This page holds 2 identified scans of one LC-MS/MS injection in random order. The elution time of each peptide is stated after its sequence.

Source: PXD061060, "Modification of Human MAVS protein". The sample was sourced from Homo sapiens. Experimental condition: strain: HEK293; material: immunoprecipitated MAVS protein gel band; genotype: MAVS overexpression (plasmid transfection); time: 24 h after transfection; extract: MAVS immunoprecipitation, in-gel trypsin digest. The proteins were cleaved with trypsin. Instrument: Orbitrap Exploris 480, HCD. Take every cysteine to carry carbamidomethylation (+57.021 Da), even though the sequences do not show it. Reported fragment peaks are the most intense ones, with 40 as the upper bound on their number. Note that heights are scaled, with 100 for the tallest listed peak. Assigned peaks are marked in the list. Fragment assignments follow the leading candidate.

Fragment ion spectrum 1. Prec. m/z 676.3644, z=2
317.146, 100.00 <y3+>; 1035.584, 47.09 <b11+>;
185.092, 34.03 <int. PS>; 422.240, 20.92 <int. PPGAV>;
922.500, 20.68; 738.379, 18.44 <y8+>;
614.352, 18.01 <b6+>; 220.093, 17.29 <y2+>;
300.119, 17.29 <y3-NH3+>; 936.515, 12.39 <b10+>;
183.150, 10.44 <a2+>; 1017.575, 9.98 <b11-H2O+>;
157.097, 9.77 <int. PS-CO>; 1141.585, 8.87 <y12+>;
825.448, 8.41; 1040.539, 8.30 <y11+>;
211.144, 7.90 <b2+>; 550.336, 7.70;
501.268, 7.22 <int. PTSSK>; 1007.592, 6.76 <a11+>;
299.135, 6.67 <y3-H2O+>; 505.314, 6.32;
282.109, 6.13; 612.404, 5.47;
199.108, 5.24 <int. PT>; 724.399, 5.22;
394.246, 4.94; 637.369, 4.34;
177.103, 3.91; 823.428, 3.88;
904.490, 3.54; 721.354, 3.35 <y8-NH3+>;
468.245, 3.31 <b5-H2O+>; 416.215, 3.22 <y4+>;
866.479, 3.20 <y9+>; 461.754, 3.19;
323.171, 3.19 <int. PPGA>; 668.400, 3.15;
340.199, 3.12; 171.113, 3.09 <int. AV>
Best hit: LPTSSKPPGAVPSN, very strong, 99%
tR = 39.3 min

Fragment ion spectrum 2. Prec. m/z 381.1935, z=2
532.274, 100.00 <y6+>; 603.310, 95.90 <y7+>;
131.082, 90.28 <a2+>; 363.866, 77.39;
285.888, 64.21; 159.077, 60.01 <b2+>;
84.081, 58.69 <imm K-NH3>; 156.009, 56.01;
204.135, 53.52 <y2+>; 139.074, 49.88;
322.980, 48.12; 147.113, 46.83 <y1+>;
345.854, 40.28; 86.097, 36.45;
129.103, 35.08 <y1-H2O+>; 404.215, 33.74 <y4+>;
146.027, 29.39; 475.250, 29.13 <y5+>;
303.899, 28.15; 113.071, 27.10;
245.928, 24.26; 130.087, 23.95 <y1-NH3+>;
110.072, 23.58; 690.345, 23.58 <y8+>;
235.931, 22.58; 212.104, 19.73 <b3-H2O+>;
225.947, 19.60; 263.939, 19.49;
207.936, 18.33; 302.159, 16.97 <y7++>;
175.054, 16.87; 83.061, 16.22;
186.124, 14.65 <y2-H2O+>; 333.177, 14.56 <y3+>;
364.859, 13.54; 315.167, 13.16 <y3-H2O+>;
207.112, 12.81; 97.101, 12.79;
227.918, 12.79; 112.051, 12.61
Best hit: ASAGAAEGK, very strong, 99%
tR = 24.0 min